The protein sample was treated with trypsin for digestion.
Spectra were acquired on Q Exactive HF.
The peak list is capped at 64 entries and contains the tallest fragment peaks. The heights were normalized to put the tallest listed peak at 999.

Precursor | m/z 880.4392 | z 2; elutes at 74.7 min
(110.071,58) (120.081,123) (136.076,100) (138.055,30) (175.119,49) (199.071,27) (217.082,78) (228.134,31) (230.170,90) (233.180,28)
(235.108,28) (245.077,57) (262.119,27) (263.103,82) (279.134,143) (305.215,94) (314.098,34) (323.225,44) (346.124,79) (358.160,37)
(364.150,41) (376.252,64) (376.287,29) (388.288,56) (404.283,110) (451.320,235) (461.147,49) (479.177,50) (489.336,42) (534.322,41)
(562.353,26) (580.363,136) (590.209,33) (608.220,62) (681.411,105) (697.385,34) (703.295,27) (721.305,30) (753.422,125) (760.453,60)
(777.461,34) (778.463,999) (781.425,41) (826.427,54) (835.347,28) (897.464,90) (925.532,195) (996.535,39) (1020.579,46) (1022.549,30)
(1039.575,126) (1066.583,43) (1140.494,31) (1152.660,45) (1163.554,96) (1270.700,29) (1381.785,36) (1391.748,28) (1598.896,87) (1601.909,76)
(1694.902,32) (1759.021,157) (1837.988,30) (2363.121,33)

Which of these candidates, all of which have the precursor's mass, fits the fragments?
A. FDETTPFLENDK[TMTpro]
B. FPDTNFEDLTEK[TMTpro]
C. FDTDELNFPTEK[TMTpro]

The answer is FDTDELNFPTEK[TMTpro], option C.

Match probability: 0.99
Fragment annotation: {"120.081": "imm(F)", "199.071": "internal DT-H2O", "217.082": "internal DT", "228.134": "internal LN", "235.108": "a2", "245.077": "internal DE", "262.119": "internal NF", "263.103": "b2", "305.215": "tag ion", "346.124": "internal TDE", "358.160": "internal DEL", "364.150": "b3", "451.320": "y1", "479.177": "b4", "562.353": "y2-H2O", "580.363": "y2", "590.209": "b5-H2O", "608.220": "b5", "681.411": "y3", "703.295": "b6-H2O", "721.305": "b6", "760.453": "y4-H2O", "778.463": "y4", "835.347": "b7", "925.532": "y5", "1022.549": "y6-NH3", "1039.575": "y6", "1152.660": "y7"}